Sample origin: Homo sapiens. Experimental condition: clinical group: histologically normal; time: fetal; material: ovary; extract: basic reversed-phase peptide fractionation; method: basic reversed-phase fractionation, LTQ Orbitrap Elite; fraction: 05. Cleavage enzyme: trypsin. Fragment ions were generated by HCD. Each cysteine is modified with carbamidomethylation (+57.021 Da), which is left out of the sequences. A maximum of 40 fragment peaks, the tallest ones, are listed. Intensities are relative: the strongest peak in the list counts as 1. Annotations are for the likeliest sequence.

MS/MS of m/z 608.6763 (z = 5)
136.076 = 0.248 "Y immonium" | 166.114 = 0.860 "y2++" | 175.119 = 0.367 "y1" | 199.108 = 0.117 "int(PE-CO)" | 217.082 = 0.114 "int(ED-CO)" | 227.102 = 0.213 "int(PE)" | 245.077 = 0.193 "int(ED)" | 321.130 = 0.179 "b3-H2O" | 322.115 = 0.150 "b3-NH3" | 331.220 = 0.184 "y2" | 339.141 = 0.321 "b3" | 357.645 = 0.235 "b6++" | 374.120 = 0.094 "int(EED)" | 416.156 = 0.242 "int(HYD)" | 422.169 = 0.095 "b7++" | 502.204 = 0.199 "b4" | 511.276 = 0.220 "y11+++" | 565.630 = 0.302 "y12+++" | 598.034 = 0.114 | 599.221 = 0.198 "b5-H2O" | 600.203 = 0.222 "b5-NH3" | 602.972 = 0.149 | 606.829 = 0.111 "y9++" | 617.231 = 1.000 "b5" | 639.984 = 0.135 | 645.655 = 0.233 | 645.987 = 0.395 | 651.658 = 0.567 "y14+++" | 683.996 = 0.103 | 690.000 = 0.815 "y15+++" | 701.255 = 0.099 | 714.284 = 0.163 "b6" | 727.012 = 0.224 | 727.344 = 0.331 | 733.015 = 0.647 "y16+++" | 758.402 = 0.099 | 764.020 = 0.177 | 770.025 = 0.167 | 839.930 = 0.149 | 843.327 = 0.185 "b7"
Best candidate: SNHYDPEEDEEYYRKQLSYFDRR (very strong, 99%)
Calculated mass: 3038.3431 Da
Error: +0.7 ppm
Intensity explained: 78%
Bonds covered: 12 of 22
Taxon: Homo sapiens
Measured neutral mass: 3038.345 Da
Residues the ladder does not order: S1-H3, Y13-R14, K15-D21